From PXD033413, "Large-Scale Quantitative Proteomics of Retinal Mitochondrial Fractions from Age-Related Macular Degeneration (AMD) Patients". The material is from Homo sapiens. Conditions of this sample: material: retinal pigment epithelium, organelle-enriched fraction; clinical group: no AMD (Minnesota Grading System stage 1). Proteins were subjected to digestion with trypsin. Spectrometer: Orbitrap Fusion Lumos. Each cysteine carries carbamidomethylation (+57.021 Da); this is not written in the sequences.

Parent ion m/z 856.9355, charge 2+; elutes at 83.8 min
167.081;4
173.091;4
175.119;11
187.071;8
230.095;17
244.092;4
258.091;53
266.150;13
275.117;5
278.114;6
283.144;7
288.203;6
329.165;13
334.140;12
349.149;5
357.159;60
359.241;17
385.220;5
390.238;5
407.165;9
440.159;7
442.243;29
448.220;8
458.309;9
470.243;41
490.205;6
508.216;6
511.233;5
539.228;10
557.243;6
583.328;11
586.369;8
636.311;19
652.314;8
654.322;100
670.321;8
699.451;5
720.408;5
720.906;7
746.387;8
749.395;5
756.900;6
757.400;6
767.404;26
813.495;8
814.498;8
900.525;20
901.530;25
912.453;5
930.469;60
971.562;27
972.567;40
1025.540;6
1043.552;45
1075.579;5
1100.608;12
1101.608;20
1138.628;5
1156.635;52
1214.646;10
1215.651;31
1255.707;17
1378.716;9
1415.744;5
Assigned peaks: 654.322 y6, 357.159 internal PCV, 930.469 y8, 258.091 internal PC, 1156.635 y10, 1043.552 y9, 470.243 internal PCVL, 442.243 y4, 767.404 y7, 636.311 y6-H2O, 1255.707 y11, 230.095 internal PC-CO, 583.328 internal PCVLI, 539.228 b5-H2O, 652.314 b6-H2O, 670.321 b6, 746.387 internal PCVLIY, 440.159 b4-H2O, 508.216 internal PDGHT, 557.243 b5, 757.400 y13++ M+1, 1025.540 y9-H2O, 756.900 y13++, 912.453 y8-H2O, 390.238 internal LIY, 385.220 y3, 1138.628 y10-H2O, 749.395 y7-H2O, 1415.744 y12, 173.091 a2
Possible identities: {"EAPCVLIYIPDGHTK": "99%"}
Chemical formula: C77H121N19O23S
Calculated monoisotopic mass: 1711.8603 Da
Explained intensity: 62%
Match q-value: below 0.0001
Source protein: Bifunctional glutamate/proline--tRNA ligase (EPRS1, P07814)
Location: 694-708
Neutral mass: 1711.856 Da
Order not fixed by the main ion series: E1-A2, P10-D11, H13-K15
Probable co-eluting peptide: GEFYNEASNLQVAIR, charge 2, m/z 855.92; its peaks: 175.119 y1, 187.071 b2, 288.203 y2, 334.140 b3, 359.241 y3, 458.309 y4, 586.369 y5, 699.451 y6, 813.495 y7, 900.525 y8, 971.562 y9, 1100.608 y10, 1214.646 y11